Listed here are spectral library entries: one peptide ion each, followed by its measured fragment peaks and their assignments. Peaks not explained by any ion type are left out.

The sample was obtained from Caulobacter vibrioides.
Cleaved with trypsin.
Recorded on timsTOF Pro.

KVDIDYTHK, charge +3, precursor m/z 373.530
284.168, 26 (y_2)
315.199, 11 (a_3)
326.167, 56 (b_3-NH3)
343.195, 54 (b_3)
367.205, 10 (y_3-H2O)
384.165, 16 (int YTH-H2O)
385.218, 44 (y_3)
402.177, 21 (int YTH)
439.251, 9 (b_4-NH3)
456.283, 26 (b_4)
530.269, 14 (y_4-H2O)
548.279, 73 (y_4)
554.278, 19 (b_5-NH3)
571.304, 46 (b_5)
645.295, 48 (y_5-H2O)
646.285, 9 (y_5-NH3)
663.305, 100 (y_5)
776.394, 20 (y_6)
873.409, 12 (y_7-H2O)
891.421, 15 (y_7)
Confidence: 99%